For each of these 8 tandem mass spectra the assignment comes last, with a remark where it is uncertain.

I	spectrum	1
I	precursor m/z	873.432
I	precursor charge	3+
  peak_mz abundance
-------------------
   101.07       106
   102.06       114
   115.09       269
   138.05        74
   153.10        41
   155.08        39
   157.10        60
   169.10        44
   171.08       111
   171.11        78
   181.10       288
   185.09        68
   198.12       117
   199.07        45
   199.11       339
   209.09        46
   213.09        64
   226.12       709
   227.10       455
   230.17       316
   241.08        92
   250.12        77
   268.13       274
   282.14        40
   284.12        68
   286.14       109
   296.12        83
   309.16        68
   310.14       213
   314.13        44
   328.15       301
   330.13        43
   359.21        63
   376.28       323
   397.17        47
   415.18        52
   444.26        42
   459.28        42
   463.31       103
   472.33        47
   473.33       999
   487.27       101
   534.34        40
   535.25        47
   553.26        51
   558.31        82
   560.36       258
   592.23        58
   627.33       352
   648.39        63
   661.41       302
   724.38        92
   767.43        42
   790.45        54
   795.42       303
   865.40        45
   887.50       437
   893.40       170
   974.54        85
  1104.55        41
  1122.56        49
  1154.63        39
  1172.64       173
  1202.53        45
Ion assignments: 473.33 -> y2, 226.12 -> internal PQ, 227.10 -> internal PE, 887.50 -> y6, 627.33 -> b5-H3PO4, 199.11 -> internal TP, 376.28 -> y1, 230.17 -> cleaved tag, 795.42 -> b7-H3PO4, 661.41 -> y4, 328.15 -> internal PET, 181.10 -> internal TP-H2O, 268.13 -> internal PTS-H2O, 560.36 -> y3, 310.14 -> internal PET-H2O, 1172.64 -> y9, 893.40 -> b7, 198.12 -> internal PQ-CO, 102.06 -> E immonium, 286.14 -> internal PTS, 101.07 -> Q immonium, 487.27 -> b3, 724.38 -> b6-H3PO4, 974.54 -> y7, 296.12 -> internal SPE-H2O, 558.31 -> b4, 171.11 -> internal TP-CO, 185.09 -> internal SP, 359.21 -> b1, 157.10 -> internal SP-CO, 790.45 -> y5, 415.18 -> internal TSPE, 553.26 -> internal PETPQ, 1122.56 -> b10-H3PO4, 209.09 -> internal PE-H2O, 865.40 -> a7, 1202.53 -> b10-H2O, 169.10 -> internal PA, 314.13 -> internal SPE, 444.26 -> y6²⁺, 459.28 -> a3, 1154.63 -> y9-H2O
Candidate sequences:
* (tmt)-EGAAS(ph)PAPETPQPTSPETSPK(tmt) as its M+1 isotope: high, 99%
PTMs: a TMT 6/10/11-plex tag on the N-terminus, phosphorylation on S5 and a TMT 6/10/11-plex tag on K21; Species: Homo sapiens

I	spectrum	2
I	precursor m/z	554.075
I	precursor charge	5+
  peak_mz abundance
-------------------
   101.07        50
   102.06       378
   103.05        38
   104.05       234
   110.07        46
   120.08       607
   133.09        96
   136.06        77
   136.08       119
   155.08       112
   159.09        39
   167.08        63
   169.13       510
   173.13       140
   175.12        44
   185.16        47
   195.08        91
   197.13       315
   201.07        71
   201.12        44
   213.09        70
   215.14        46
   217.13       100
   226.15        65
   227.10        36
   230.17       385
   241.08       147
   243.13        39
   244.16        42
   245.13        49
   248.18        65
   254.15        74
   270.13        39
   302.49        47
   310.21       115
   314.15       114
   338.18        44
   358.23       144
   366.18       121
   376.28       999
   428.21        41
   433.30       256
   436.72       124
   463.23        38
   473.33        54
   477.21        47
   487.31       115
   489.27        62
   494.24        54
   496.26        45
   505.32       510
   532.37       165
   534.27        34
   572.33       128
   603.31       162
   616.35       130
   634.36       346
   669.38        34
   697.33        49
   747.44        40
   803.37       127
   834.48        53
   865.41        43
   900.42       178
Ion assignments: 376.28 -> y1, 505.32 -> y2, 230.17 -> cleaved tag, 102.06 -> E immonium, 634.36 -> y3, 104.05 -> M immonium, 900.42 -> b6-H3PO4, 603.31 -> b3, 358.23 -> b1, 616.35 -> y3-H2O, 803.37 -> b5-H3PO4, 366.18 -> internal PPGN, 310.21 -> internal PVI, 487.31 -> y2-H2O, 254.15 -> internal GPV, 489.27 -> b2, 494.24 -> internal PPGNAG, 834.48 -> y5, 101.07 -> Q immonium, 244.16 -> y2-H2O²⁺, 747.44 -> y4, 463.23 -> internal PPPGN, 534.27 -> internal PPPGNA
Candidate sequences:
* (tmt)-QMNMS(ph)PPPGNAGPVIMSIEEK(tmt) as its M+1 isotope: high, 98%
PTMs: a TMT 6/10/11-plex tag on the N-terminus, phosphorylation on S5 and a TMT 6/10/11-plex tag on K21; Species: Homo sapiens

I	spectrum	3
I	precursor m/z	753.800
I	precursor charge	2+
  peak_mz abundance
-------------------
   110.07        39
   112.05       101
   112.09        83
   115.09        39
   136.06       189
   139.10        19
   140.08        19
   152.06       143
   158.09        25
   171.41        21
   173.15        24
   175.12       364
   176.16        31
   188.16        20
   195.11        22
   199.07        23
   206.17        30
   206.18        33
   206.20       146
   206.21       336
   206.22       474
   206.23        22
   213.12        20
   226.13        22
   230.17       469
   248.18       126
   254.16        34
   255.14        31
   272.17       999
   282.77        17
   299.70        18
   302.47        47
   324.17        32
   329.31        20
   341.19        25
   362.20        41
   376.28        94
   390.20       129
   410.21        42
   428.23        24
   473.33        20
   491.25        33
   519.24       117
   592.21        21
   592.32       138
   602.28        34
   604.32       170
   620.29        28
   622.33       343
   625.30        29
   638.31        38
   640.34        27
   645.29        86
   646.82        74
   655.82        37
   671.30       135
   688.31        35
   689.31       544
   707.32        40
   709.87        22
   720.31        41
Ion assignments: 272.17 -> y2, 689.31 -> b4-H3PO4, 230.17 -> cleaved tag, 175.12 -> y1, 622.33 -> y6-H3PO4, 390.20 -> b1, 519.24 -> b2, 112.09 -> R-NH3 immonium, 362.20 -> a1, 720.31 -> y6, 602.28 -> b3-H2O, 254.16 -> y2-H2O, 491.25 -> a2, 255.14 -> y2-NH3, 620.29 -> b3, 158.09 -> y1-NH3, 341.19 -> y3-H3PO4, 428.23 -> y4-H3PO4, 195.11 -> internal PP
Candidate sequences:
* (tmt)-C(cam)ETS(ph)PPSS(ph)PR: fairly high, 95%
PTMs: a TMT 6/10/11-plex tag on the N-terminus, carbamidomethylation on C1, phosphorylation on S4 and phosphorylation on S8

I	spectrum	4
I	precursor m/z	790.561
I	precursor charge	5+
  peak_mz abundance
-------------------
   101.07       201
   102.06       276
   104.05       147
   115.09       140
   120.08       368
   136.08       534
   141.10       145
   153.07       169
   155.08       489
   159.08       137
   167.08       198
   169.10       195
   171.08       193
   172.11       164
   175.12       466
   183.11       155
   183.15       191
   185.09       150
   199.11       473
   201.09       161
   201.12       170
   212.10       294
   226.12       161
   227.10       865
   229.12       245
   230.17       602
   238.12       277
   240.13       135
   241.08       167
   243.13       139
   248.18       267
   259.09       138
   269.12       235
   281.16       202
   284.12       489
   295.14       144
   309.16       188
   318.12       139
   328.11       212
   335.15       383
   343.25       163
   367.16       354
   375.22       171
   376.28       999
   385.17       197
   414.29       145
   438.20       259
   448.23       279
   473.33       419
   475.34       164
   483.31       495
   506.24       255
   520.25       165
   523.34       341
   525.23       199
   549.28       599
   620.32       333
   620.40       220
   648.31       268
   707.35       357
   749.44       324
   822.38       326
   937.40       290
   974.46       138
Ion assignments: no assignments
Candidate sequences: not identified

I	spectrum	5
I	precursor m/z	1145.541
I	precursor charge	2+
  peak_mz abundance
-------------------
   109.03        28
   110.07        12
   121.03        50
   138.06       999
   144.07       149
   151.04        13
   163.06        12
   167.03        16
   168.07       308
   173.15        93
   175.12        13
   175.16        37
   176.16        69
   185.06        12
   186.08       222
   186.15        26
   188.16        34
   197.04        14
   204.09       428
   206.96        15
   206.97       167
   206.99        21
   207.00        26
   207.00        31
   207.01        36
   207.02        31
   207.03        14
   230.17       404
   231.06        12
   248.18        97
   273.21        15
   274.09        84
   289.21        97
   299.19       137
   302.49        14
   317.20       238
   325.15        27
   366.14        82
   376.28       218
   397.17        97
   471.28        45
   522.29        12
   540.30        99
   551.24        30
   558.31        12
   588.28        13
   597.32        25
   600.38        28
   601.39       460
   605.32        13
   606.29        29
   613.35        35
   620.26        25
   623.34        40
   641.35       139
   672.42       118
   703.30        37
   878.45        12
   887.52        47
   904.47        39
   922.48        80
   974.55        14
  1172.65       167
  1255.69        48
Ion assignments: 601.39 -> y3, 230.17 -> cleaved tag, 317.20 -> b1, 376.28 -> y1, 1172.65 -> y9, 641.35 -> b5-H3PO4, 672.42 -> y4, 540.30 -> b4-H2O, 289.21 -> a1, 1255.69 -> y10-H3PO4, 887.52 -> y6, 471.28 -> b3, 974.55 -> y7, 558.31 -> b4
Candidate sequences:
* (tmt)-SPGST(ph)PTT(ph)PTSSQAPQK(tmt): medium, 65%
* (tmt)-S(ph)PGSTPTT(ph)PTSSQAPQK(tmt): very low, 25%
The site of the modification is ambiguous.
Species: Homo sapiens

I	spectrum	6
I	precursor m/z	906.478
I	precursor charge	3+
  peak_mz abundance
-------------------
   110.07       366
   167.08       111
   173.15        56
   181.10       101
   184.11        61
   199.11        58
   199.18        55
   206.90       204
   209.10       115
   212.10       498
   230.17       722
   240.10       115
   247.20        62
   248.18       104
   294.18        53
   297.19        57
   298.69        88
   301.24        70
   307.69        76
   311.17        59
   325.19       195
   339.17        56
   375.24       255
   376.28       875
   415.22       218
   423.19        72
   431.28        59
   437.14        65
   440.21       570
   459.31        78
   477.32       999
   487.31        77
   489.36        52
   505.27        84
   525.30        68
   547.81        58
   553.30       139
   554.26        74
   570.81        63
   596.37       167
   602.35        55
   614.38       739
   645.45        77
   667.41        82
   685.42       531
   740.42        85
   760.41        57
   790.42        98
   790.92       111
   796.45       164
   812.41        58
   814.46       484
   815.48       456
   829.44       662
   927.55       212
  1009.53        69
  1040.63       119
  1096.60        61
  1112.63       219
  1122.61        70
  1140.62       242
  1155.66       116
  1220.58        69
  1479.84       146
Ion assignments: 477.32 -> y2, 376.28 -> y1, 614.38 -> y3, 230.17 -> cleaved tag, 829.44 -> b6-H3PO4, 440.21 -> internal PNLD, 685.42 -> y4, 212.10 -> internal PN, 814.46 -> y5, 815.48 -> y5 M+1, 110.07 -> H immonium, 1140.62 -> b9-H3PO4, 415.22 -> b6-H3PO4²⁺, 927.55 -> y6, 325.19 -> internal IPN, 596.37 -> y3-H2O, 796.45 -> y5-H2O, 1479.84 -> y11, 553.30 -> internal PNLDL, 1040.63 -> y7, 1155.66 -> y8, 209.10 -> internal AH, 790.92 -> b13-H3PO4²⁺ M+1, 181.10 -> internal PT-H2O, 790.42 -> b13-H3PO4²⁺, 298.69 -> y3-H2O²⁺, 740.42 -> y11²⁺, 667.41 -> y4-H2O, 459.31 -> y2-H2O, 307.69 -> y3²⁺, 554.26 -> b8-H2O²⁺, 1122.61 -> b19-H3PO4²⁺, 1220.58 -> b9-H2O, 437.14 -> internal AS(ph)PT, 570.81 -> b9-H3PO4²⁺, 184.11 -> internal PN-CO, 199.11 -> internal PT, 760.41 -> b5, 602.35 -> b3
Candidate sequences:
* (tmt)-SRESAS(ph)PTIPNLDLLEAHTK(tmt): high, 98%
PTMs: a TMT 6/10/11-plex tag on the N-terminus, phosphorylation on S6 and a TMT 6/10/11-plex tag on K20; Species: Homo sapiens

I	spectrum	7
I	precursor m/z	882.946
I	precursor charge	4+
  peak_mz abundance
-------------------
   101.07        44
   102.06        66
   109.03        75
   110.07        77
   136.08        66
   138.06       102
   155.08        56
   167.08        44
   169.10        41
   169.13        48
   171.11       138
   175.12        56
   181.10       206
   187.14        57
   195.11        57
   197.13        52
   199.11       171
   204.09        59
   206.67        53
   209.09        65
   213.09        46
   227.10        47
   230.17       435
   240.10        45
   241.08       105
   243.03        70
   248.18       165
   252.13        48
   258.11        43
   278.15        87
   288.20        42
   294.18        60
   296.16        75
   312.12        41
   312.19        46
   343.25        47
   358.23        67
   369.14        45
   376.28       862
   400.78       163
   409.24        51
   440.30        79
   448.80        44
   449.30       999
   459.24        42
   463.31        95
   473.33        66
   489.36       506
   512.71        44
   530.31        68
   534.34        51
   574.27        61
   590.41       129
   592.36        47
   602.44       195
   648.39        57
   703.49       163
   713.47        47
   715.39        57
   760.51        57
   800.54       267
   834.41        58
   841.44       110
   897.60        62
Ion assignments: no assignments
Candidate sequences: no reliable match

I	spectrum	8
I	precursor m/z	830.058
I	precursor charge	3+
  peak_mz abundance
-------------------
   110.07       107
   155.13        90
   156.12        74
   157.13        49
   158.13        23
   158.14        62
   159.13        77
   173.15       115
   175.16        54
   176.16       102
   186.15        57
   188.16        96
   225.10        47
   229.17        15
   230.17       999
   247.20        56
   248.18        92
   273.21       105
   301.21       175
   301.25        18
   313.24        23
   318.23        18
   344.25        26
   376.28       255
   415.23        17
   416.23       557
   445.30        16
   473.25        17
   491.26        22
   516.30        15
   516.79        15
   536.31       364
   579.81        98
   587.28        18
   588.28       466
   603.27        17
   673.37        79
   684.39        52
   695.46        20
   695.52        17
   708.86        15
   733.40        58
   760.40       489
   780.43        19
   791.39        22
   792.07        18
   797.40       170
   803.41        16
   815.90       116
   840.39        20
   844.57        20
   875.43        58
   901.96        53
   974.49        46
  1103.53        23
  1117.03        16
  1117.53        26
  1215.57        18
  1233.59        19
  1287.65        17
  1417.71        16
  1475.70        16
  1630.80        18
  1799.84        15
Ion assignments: 230.17 -> cleaved tag, 416.23 -> b2, 760.40 -> y4, 588.28 -> b4, 536.31 -> y2, 376.28 -> y1, 301.21 -> b1, 797.40 -> parent-H3PO4³⁺, 815.90 -> b12-H3PO4²⁺, 110.07 -> H immonium, 273.21 -> a1, 579.81 -> b8-H3PO4²⁺, 673.37 -> y3, 875.43 -> y5, 901.96 -> y12-H3PO4²⁺, 225.10 -> internal SH, 974.49 -> y6, 1103.53 -> y7, 1630.80 -> b12-H3PO4, 1287.65 -> b9-H3PO4, 473.25 -> b3, 445.30 -> internal SK(tmt), 516.79 -> b6²⁺, 708.86 -> b10-H3PO4²⁺
Candidate sequences:
* (tmt)-ADGDSK(tmt)GS(ph)EEVDSHC(cam)K(tmt): fairly high, 90%
* (tmt)-ADGDS(ph)K(tmt)GSEEVDSHC(cam)K(tmt): very low, 10%
The site of the modification is ambiguous.
PTMs: a TMT 6/10/11-plex tag on the N-terminus, a TMT 6/10/11-plex tag on K6, phosphorylation on S8, carbamidomethylation on C15 and a TMT 6/10/11-plex tag on K16; Species: Homo sapiens

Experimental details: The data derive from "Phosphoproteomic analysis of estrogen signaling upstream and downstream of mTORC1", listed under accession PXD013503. Organism(s): Homo sapiens. Cells digested with trypsin, TMT-labelled, phosphopeptide-enriched and fractionated; LC-MS/MS on a Q Exactive. These spectra were measured on Q Exactive.